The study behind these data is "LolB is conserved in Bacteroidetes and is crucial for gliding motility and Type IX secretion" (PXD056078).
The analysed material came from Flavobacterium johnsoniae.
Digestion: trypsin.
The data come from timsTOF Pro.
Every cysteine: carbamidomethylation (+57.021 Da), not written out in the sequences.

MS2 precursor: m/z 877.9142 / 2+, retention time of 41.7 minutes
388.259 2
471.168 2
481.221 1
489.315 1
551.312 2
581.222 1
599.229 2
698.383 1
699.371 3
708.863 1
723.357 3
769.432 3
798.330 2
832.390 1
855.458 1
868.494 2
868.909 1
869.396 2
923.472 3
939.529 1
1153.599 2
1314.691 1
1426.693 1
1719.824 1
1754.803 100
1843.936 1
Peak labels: {"388.259": "y3", "551.312": "y4", "698.383": "y5", "769.432": "y6", "868.494": "y7", "939.529": "y8", "471.168": "b3", "599.229": "b4", "1426.693": "y12-NH3", "581.222": "b4-H2O", "868.909": "precursor-NH3²⁺"}
Likeliest peptide: YFCQSEAVAFYLQK as its M+1 isotope (probable, 90%)
PTMs: only the fixed ones; Molecular formula: C82H116N18O23S; Calculated mass: 1752.8181 Da; Order not shown by the fragments: Y1-C3, S5-E6, L12-K14